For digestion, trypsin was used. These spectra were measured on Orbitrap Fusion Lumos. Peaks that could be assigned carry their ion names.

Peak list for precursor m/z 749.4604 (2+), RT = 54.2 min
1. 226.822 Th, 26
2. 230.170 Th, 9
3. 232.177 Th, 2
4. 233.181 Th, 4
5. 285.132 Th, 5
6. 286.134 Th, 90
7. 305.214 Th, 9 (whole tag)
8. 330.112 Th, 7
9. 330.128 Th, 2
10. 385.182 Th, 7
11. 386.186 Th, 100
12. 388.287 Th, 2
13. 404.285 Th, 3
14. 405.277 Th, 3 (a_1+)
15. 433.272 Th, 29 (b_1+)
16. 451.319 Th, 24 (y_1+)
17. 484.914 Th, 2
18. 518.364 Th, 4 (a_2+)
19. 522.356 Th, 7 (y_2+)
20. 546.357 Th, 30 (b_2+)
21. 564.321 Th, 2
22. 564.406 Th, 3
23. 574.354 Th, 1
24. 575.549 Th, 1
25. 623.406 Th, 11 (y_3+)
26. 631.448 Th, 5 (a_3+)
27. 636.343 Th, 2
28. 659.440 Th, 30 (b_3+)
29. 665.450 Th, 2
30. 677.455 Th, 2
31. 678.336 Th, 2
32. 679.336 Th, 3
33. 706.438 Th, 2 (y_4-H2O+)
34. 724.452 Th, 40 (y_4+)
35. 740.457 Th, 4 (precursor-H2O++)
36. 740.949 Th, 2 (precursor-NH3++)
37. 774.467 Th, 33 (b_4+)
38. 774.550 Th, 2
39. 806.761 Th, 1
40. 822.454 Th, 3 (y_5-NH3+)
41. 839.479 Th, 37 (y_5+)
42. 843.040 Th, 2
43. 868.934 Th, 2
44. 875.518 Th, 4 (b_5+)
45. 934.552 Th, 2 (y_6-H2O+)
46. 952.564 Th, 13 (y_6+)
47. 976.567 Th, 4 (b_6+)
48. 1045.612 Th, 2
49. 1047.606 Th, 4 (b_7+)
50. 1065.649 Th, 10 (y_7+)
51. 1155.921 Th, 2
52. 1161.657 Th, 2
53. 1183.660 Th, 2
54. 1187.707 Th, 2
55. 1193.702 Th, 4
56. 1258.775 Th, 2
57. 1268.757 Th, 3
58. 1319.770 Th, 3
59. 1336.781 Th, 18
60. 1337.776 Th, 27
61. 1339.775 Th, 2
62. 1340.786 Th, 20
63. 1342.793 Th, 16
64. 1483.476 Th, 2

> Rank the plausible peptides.
[TMTpro]-QLIN[Deamidated]TTAK[TMTpro] - 0.99